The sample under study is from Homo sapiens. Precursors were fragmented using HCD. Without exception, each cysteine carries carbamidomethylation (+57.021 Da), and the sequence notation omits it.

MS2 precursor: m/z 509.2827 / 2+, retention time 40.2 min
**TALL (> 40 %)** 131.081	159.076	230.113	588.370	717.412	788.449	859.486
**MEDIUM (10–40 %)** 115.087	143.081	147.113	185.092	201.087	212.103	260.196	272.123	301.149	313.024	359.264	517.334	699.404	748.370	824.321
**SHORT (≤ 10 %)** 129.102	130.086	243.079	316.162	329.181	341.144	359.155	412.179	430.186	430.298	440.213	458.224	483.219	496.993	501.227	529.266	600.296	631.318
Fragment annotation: 147.113 y1 +K, 260.196 y2 +L, 359.264 y3 +V, 430.298 y4 +A, 517.334 y5 +S, 588.370 y6 +A, 717.412 y7 +E, 788.449 y8 +A, 859.486 y9 +A, 159.076 b2 +SA, 230.113 b3 +A, 301.149 b4 +A, 501.227 b6 +EA, 129.102 y1-H2O, 130.086 y1-NH3, 699.404 y7-H2O, 212.103 b3-H2O, 412.179 b5-H2O, 483.219 b6-H2O, 131.081 a2, 115.087 internal AA-CO, 143.081 internal AA, 201.087 internal AE, 272.123 internal AAE, 329.181 internal ASAV, 359.155 internal AEAS
Candidates: {"SAAAEASAVLK": "confident"}
Modified residues: none | Elemental formula: C43H76N12O16 | Precursor error: +0.6 ppm | Matched intensity: 86% | Backbone bonds with an ion: 9 of 10 | Protein match: Alanine aminotransferase 2 (GPT2, Q8TD30) | Position in protein: 26-36 | Measured neutral mass: 1016.551 Da | Order not fixed by the main ion series: S1-A2